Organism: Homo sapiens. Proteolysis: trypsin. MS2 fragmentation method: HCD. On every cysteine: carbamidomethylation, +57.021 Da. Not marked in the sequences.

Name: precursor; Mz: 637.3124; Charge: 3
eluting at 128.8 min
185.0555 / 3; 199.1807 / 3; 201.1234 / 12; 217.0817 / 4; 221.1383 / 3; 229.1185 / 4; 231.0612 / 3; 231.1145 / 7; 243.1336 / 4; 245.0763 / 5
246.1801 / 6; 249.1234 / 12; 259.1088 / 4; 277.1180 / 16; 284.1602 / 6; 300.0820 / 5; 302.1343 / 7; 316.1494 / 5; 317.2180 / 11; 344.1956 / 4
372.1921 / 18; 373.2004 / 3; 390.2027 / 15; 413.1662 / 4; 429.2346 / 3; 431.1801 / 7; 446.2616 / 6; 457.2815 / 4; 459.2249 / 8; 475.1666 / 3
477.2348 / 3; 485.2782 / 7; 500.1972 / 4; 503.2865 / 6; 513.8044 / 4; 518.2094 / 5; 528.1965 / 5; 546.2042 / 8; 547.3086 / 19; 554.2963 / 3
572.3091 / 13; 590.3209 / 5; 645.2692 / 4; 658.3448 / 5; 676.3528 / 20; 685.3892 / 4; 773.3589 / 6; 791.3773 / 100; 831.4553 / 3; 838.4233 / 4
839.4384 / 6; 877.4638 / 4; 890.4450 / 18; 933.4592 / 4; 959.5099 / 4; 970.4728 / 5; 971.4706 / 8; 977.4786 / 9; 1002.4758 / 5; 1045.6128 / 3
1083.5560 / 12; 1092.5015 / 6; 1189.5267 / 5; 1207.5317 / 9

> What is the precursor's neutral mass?
Using (m/z − 1.00728) × 3, the mass is 1908.915 Da.

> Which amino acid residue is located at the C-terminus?
Lysine, K.

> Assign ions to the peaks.
y2 = 246.1801, y3 = 317.2180, y4 = 446.2616, y5 = 547.3086, y6 = 676.3528, y7 = 791.3773, y8 = 890.4450, y9 = 977.4786, y10 = 1092.5015, y11 = 1207.5317, b2 = 277.1180, b3 = 390.2027, b4 = 503.2865, b5 = 590.3209, b8 = 933.4592, y4-NH3 = 429.2346, y6-H2O = 658.3448, y11-H2O = 1189.5267, b2-H2O = 259.1088, b3-H2O = 372.1921, b4-H2O = 485.2782, b5-H2O = 572.3091, b6-H2O = 685.3892, b9-H2O = 1002.4758, a2 = 249.1234, internal-LS = 201.1234, internal-DE-CO = 217.0817, internal-LD = 229.1185, internal-DD = 231.0612, internal-DE = 245.0763, internal-DSV = 302.1343, internal-SLD = 316.1494, internal-SLDD = 431.1801, internal-DETE = 475.1666

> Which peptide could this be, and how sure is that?
EFLLSLDDSVDETEAVK 0.99

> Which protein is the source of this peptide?
Serrate RNA effector molecule homolog (SRRT, Q9BXP5), residues 154 to 170.

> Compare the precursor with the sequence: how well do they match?
The calculated m/z is 637.3141, so the error is -2.6 ppm.

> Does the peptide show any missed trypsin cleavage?
The peptide contains none.